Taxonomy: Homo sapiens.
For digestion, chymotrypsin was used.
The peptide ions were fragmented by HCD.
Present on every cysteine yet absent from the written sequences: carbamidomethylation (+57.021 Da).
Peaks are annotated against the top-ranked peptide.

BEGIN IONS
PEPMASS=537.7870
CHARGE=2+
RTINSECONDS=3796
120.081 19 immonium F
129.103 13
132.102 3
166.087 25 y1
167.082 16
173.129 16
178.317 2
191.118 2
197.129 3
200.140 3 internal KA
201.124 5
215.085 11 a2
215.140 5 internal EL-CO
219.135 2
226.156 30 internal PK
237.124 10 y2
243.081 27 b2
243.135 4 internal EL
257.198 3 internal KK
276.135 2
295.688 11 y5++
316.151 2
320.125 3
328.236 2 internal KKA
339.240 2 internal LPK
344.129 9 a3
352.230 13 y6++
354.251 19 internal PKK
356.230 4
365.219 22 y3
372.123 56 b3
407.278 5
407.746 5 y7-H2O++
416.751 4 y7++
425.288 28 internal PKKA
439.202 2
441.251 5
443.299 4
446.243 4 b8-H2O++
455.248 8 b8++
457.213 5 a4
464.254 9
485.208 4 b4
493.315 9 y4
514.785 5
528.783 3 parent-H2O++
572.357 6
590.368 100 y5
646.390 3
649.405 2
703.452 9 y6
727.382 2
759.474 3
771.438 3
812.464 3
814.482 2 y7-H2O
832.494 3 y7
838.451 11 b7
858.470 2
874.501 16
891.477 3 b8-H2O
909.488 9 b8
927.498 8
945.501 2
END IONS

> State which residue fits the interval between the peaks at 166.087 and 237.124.
A residue mass of 71.037, that of alanine (A), matches the observed gap of 71.037.

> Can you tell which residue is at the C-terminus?
Phenylalanine, symbol F.

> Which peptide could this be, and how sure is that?
* [Gln->pyro-Glu]-QMELPKKAF, probability 0.99

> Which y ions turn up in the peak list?
y1, y2, y3, y4, y5, y6 and y7.

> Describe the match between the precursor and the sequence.
The m/z calculates to 537.7863, so the error is +1.4 ppm.

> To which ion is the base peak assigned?
The peak at m/z 590.368 is y5: the last 5 residues (PKKAF), charge 1+.

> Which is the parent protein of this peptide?
Inter-alpha-trypsin inhibitor heavy chain H4 (ITIH4, Q14624), residues 70 to 78 (not unique: other genes encoding it, 1).